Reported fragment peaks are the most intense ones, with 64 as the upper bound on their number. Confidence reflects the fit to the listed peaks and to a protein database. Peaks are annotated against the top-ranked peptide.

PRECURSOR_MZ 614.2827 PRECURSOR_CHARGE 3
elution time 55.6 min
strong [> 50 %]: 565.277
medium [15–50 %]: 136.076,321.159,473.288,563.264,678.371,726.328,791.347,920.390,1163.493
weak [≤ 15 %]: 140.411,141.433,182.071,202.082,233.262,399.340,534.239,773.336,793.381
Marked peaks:
321.159	y2
565.277	y4
678.371	y5
793.381	y6
791.347	b7
920.390	b8
1163.493	b10
773.336	b7-H2O
136.076	imm. Y
Potential peptides: {"YNFHGTAEQDLPFC(+71.04)K": 0.40, "none of these": 0.60}
Observed mass: 1839.826 Da

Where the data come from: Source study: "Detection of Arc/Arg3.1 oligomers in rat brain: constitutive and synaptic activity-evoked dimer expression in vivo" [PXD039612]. Organism of origin: Rattus norvegicus. The protease here was trypsin. For these measurements the instrument was Orbitrap Exploris 480 and fragmentation was done by HCD.